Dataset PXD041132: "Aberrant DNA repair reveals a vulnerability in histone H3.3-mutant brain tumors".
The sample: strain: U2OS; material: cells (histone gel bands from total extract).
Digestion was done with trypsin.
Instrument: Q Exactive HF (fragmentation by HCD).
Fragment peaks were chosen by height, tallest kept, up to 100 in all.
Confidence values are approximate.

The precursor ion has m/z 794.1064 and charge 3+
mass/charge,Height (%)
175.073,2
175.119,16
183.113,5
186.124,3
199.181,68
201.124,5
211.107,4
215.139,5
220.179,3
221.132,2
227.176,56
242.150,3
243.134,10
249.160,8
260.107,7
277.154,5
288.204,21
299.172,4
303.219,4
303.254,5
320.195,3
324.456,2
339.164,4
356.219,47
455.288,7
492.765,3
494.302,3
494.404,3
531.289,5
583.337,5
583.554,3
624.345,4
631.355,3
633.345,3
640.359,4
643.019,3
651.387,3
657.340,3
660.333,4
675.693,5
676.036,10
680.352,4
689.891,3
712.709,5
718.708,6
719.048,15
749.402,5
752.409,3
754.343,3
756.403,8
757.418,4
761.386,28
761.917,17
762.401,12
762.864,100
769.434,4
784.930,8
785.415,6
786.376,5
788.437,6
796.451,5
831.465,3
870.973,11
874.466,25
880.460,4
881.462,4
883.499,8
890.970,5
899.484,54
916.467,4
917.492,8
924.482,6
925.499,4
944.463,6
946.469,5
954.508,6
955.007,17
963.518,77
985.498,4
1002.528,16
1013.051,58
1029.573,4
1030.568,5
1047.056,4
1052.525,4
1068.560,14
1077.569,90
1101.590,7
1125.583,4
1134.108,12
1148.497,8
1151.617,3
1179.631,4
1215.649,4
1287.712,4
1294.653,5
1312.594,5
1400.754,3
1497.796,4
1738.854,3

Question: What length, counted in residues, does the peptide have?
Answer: Residues: 21.

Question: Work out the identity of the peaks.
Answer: 175.119 -> y1 | 186.124 -> GK internal | 199.181 -> a2 | 215.139 -> LT internal | 227.176 -> b2 | 242.150 -> QL internal | 243.134 -> LE internal | 288.204 -> y2 | 356.219 -> b3 | 455.288 -> b4 | 492.765 -> y8-H2O++ | 531.289 -> y4 | 624.345 -> PGKNVQ internal | 631.355 -> b12-H2O++ | 660.333 -> y5 | 689.891 -> b13++ | 749.402 -> y13++ | 761.386 -> y6 | 788.437 -> p-NH3+++ | 870.973 -> y15++ | 874.466 -> y7 | 883.499 -> b8 | 890.970 -> y16-NH3++ | 899.484 -> y16++ | 954.508 -> y17-H2O++ | 955.007 -> y17-NH3++ | 963.518 -> y17++ | 985.498 -> y8-NH3 | 1002.528 -> y8 | 1013.051 -> y18++ | 1047.056 -> b19++ | 1068.560 -> y19-H2O++ | 1077.569 -> y19++ | 1101.590 -> y9 | 1134.108 -> y20++ | 1215.649 -> y10 | 1400.754 -> y12 | 1497.796 -> y13

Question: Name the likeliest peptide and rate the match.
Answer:
#1 LLEVQGSRPGKNVQLTENEIR (confidence 0.99)